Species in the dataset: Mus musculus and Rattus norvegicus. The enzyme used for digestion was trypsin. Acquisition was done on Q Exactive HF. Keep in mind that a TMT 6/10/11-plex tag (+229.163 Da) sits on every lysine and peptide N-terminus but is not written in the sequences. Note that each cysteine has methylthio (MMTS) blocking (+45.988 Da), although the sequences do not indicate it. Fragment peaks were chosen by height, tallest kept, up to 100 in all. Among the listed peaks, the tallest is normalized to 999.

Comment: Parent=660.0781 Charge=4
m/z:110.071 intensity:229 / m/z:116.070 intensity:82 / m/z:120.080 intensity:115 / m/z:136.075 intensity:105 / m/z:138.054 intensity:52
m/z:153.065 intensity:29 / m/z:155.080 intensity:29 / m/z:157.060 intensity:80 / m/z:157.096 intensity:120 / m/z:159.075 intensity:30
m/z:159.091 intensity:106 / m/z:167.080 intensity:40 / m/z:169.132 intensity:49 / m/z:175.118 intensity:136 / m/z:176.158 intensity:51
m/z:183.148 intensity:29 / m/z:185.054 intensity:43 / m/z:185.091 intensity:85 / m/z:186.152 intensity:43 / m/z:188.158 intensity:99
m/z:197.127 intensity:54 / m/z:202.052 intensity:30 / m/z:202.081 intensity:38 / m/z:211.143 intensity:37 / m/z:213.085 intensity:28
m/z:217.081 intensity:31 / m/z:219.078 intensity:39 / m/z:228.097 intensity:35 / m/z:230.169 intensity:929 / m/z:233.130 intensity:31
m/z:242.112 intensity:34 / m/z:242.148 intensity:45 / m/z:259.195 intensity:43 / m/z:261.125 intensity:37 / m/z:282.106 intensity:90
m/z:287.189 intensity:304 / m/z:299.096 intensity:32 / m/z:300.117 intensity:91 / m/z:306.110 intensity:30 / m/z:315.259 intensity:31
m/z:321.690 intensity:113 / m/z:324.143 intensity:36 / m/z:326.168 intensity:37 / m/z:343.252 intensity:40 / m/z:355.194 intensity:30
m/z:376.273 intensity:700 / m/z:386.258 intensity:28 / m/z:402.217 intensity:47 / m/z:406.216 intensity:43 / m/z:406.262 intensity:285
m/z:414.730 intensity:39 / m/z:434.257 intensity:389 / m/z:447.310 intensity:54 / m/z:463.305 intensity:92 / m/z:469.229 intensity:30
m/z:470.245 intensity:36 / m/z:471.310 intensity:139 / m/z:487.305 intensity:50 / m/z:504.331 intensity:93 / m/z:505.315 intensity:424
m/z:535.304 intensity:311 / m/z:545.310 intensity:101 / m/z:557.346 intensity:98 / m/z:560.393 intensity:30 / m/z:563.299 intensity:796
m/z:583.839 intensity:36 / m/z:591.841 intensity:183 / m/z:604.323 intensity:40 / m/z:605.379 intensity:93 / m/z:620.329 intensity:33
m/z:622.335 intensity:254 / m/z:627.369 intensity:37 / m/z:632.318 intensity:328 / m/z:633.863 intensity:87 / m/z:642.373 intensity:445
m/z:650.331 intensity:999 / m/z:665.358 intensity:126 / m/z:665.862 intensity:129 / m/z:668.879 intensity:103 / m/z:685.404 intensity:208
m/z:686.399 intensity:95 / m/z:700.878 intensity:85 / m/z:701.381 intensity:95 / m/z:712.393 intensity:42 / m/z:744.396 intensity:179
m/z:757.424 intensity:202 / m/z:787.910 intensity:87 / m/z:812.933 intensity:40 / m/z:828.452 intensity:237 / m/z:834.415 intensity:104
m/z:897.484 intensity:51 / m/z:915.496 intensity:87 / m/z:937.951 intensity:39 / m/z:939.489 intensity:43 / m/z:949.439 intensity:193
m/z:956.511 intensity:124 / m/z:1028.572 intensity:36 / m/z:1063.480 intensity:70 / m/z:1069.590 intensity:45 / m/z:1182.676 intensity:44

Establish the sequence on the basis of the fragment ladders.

Precursor m/z 660.0781, charge 4+, neutral mass 2636.283 Da.

Starting from water plus a proton (19.018), the y series reads from the C-terminus:
y1 376.273: +357.255 = K(+229.16)
y2 505.315: +129.042 = E
y3 642.373: +137.058 = H
y4 828.452: +186.079 = W
y5 956.511: +128.059 = Q
y6 1069.590: +113.079 = L/I
y7 1182.676: +113.086 = L/I
From the final y ion to the whole peptide (MH+): 1454.61 = a stretch that the mass alone does not identify

Beginning at a proton (1.007), read the b ions from the N-terminus:
b1 287.189: +286.182 = G with the terminal +229.16
b2 434.257: +147.068 = F
b3 563.299: +129.042 = E
b4 650.331: +87.032 = S
b6 834.415: +184.084 = a gap consistent with P + S
b7 949.439: +115.024 = D
b8 1063.480: +114.041 = N

b 1063.480 plus y 1182.676 differs from the neutral mass plus two protons by 392.14 = a stretch that the mass alone does not identify

The steps fix GFES[184.084 Da]DN[392.14 Da]LLQWHEK, where a mass stands for residues that they leave open. Any L could be I.

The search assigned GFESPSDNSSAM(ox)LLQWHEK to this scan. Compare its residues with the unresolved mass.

- PS: calculated 184.085, observed 184.084
- SSAM(ox): calculated 392.137, observed 392.14
Total: 2636.295 Da calculated, 2636.283 Da from the precursor.

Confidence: 0.99
Assignments:
- 110.071: imm(H)
- 120.080: imm(F)
- 157.096: SP-CO internal
- 159.075: SA internal
- 159.091: imm(W)
- 167.080: SP-H2O internal
- 185.091: SP internal
- 202.081: NS internal
- 217.081: ES internal
- 219.078: AM(ox) internal
- 230.169: tag ion
- 233.130: M(ox)L-CO internal
- 242.148: LQ internal
- 259.195: a1+
- 261.125: M(ox)L internal
- 282.106: PSD-H2O internal
- 287.189: b1+
- 300.117: PSD internal
- 306.110: SAM(ox) internal
- 321.690: y3++
- 324.143: WH internal
- 376.273: y1+
- 406.216: y4-NH3++
- 406.262: a2+
- 414.730: y4++
- 434.257: b2+
- 470.245: y5-NH3++
- 487.305: y2-H2O+
- 505.315: y2+
- 535.304: y6++
- 563.299: b3+
- 591.841: y7++
- 622.335: a4+
- 632.318: b4-H2O+
- 642.373: y3+
- 650.331: b4+
- 665.358: y8++
- 665.862: y8++ iso1
- 668.879: y9-CH4SO++
- 700.878: y9++
- 701.381: y9++ iso1
- 712.393: y10-CH4SO++
- 744.396: y10++
- 787.910: y11++
- 828.452: y4+
- 834.415: b6+
- 939.489: y5-NH3+
- 949.439: b7+
- 956.511: y5+
- 1063.480: b8+
- 1069.590: y6+
- 1182.676: y7+